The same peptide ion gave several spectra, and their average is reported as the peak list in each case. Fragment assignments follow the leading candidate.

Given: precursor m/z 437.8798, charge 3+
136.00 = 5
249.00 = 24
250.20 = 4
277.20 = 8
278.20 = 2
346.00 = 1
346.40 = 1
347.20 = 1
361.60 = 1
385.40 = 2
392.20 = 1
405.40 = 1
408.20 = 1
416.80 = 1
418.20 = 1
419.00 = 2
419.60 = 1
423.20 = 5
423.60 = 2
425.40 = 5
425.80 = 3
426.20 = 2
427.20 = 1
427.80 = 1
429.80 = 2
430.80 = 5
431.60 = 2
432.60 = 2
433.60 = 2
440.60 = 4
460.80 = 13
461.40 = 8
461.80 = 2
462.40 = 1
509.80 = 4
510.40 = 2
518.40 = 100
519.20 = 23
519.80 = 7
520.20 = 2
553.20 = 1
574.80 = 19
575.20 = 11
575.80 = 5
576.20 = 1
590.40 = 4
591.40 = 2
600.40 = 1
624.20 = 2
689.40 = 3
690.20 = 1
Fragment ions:
277.20 → b2
425.40 → y7^2+
460.80 → y8^2+
461.40 → y4
518.40 → y9^2+
575.20 → y10^2+
590.40 → y5
591.40 → y5 iso1
689.40 → y6
Sequence: YLDAC(cam)VEDAKK
P(correct): 99%
Other contenders: none close
PTMs: carbamidomethylation on C5; Formula: C56H90N14O20S; Monoisotopic mass: 1310.6177 Da; Stretches of unproven order: D8-K11

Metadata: This one is from Danio rerio. Acquired with CID fragmentation. Fragment tolerance: 0.5 m/z.